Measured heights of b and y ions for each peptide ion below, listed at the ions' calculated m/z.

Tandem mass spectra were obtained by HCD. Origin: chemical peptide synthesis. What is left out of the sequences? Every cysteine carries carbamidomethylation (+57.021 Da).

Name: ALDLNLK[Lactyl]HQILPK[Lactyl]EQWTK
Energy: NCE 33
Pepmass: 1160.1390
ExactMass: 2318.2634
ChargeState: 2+
peaks:
  147.113: 9  # y(1)
  185.128: 11  # b(2)
  248.160: 19  # y(2)
  300.155: 30  # b(3)
  413.239: 6  # b(4)
  434.240: 20  # y(3)
  527.282: 18  # b(5)
  562.298: 18  # y(4)
  640.366: 18  # b(6)
  691.341: 18  # y(5)
  740.401: 3  # y(11) 2+
  840.459: 6  # y(12) 2+
  840.483: 6  # b(7)
  891.457: 8  # y(6)
  977.541: 23  # b(8)
  988.510: 100  # y(7)
  1068.078: 4  # y(16) 2+
  1101.594: 28  # y(8)
  1105.600: 40  # b(9)
  1214.678: 18  # y(9)
  1218.684: 49  # b(10)
  1331.768: 54  # b(11)
  1342.737: 12  # y(10)
  1479.795: 30  # y(11)
  1679.911: 8  # y(12)
  1757.980: 4  # b(14)
  1886.038: 4  # b(15)

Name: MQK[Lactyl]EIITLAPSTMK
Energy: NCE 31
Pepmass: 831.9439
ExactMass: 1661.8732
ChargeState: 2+
peaks:
  147.113: 11  # y(1)
  260.106: 16  # b(2)
  278.153: 10  # y(2)
  374.207: 1  # y(7) 2+
  379.201: 8  # y(3)
  460.222: 16  # b(3)
  466.233: 5  # y(4)
  563.286: 100  # y(5)
  589.265: 19  # b(4)
  599.331: 9  # b(10) 2+
  634.323: 50  # y(6)
  702.349: 4  # b(5)
  747.407: 27  # y(7)
  848.455: 1  # y(8)

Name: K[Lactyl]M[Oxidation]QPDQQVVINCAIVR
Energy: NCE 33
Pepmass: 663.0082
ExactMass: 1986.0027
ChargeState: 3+
peaks:
  175.119: 56  # y(1)
  274.187: 14  # y(2)
  287.139: 7  # b(4) 2+
  344.652: 34  # b(5) 2+
  348.159: 35  # b(2)
  366.695: 6  # y(6) 2+
  387.271: 9  # y(3)
  408.681: 48  # b(6) 2+
  458.309: 19  # y(4)
  472.711: 57  # b(7) 2+
  476.217: 100  # b(3)
  522.245: 14  # b(8) 2+
  571.779: 4  # b(9) 2+
  573.270: 4  # b(4)
  688.297: 58  # b(5)
  816.356: 42  # b(6)
  944.414: 69  # b(7)
  1043.483: 21  # b(8)
  1142.551: 8  # b(9)

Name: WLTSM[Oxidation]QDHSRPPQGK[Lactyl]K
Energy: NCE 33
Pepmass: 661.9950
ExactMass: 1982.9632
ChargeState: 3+
peaks:
  147.113: 17  # y(1)
  553.807: 33  # y(9) 2+
  726.414: 64  # y(6)
  792.383: 25  # y(13) 2+
  842.907: 100  # y(14) 2+
  899.449: 32  # y(15) 2+
  1106.607: 30  # y(9)

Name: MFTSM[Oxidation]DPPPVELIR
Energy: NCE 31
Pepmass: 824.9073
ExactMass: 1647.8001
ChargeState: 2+
peaks:
  175.119: 35  # y(1)
  279.116: 11  # b(2)
  288.203: 11  # y(2)
  380.164: 10  # b(3)
  401.287: 5  # y(3)
  412.255: 12  # y(7) 2+
  460.782: 14  # y(8) 2+
  530.330: 3  # y(4)
  614.231: 3  # b(5)
  629.398: 3  # y(5)
  726.451: 7  # y(6)
  759.387: 2  # y(13) 2+
  823.504: 27  # y(7)
  920.556: 100  # y(8)
  1020.417: 1  # b(9)
  1035.583: 13  # y(9)
  1269.651: 1  # y(11)

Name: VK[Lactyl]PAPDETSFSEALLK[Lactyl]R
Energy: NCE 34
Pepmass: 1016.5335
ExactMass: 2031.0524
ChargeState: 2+
peaks:
  175.119: 17  # y(1)
  300.192: 80  # b(2)
  375.235: 11  # y(2)
  397.245: 5  # b(3)
  468.282: 7  # b(4)
  488.319: 16  # y(3)
  601.403: 8  # y(4)
  672.440: 27  # y(5)
  782.896: 47  # y(13) 2+
  801.483: 14  # y(6)
  809.404: 3  # b(7)
  818.415: 13  # y(14) 2+
  866.941: 16  # y(15) 2+
  888.515: 43  # y(7)
  966.999: 6  # y(16) 2+
  1035.583: 33  # y(8)
  1122.615: 43  # y(9)
  1223.663: 41  # y(10)
  1352.706: 30  # y(11)
  1467.733: 18  # y(12)
  1564.785: 93  # y(13)
  1635.822: 11  # y(14)
  1732.875: 100  # y(15)